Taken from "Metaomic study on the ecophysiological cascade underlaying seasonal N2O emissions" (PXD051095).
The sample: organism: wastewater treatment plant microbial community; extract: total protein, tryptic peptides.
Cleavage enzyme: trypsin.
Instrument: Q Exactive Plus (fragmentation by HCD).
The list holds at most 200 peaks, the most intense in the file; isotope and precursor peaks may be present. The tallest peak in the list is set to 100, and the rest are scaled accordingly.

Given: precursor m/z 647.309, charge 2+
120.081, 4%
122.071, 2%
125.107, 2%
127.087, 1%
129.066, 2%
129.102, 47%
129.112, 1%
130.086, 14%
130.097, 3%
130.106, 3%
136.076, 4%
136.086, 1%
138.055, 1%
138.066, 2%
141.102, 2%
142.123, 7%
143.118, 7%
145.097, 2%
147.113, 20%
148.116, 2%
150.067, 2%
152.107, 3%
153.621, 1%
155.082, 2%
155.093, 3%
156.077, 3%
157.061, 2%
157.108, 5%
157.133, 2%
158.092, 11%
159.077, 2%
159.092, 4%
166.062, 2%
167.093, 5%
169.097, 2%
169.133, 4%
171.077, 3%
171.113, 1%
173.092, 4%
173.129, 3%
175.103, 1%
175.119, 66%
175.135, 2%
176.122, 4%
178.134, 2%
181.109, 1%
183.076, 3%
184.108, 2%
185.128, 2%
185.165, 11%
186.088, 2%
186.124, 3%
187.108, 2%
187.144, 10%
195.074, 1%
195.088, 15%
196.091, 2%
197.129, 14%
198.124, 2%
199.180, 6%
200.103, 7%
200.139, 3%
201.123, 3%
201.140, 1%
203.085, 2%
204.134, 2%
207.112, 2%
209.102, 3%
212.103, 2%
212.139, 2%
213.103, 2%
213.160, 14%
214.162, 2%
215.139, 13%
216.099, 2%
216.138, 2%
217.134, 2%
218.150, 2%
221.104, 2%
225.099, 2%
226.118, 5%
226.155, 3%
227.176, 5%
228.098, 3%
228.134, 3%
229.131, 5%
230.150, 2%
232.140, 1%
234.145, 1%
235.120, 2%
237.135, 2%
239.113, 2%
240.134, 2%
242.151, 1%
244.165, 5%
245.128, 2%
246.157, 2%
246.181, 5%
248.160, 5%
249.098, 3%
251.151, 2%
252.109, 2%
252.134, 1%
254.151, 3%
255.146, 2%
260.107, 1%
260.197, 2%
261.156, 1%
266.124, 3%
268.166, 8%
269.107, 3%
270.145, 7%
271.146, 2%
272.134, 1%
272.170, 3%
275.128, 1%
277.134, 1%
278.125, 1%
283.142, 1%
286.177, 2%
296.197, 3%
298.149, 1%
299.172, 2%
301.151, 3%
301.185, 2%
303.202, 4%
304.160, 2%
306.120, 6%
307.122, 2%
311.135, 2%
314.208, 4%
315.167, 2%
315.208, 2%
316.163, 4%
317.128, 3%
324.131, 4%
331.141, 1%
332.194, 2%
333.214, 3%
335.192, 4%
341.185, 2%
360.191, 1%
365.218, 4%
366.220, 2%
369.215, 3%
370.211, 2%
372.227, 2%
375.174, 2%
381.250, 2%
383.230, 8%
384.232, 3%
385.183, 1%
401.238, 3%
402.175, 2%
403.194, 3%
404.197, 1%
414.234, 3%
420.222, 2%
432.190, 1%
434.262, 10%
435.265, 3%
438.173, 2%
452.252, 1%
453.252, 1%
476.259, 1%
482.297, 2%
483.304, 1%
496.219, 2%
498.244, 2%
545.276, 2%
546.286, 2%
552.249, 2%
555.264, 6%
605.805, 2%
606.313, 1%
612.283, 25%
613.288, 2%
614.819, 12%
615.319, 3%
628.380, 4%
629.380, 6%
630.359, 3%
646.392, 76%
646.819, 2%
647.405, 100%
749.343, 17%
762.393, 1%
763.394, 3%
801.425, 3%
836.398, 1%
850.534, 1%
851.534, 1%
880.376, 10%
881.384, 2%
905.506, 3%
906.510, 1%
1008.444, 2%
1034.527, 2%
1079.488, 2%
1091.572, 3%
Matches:
* LTAQMHGGGHER - firm, 99%
Elemental formula: C52H84N20O17S
Intensity explained: 24%
Cleavages seen: 9 of 11
Fragment matches: y1 = 175.119, y6 = 612.283, y7 = 749.343, b2-H2O = 197.129, b2 = 215.139, y1-NH3 = 158.092, y8 = 880.376, a2 = 187.144, b3-H2O = 268.166, int. GHE-H2O = 306.120, y5 = 555.264, y1-H2O = 157.108, int. GHE = 324.131, y1 13C = 176.122, int. TAQ = 301.151, b4 = 414.234, y10 = 1079.488, y8 13C = 881.384, int. HGG = 252.109, y4 = 498.244, y2 = 304.160, b3 = 286.177, y6 13C = 613.288, int. GHE-H2O 13C = 307.122, y9 = 1008.444, y7++ = 375.174, b5 = 545.276, int. TAQM = 432.190, Imm-R = 129.112, int. TAQ-H2O = 283.142, int. AQM = 331.141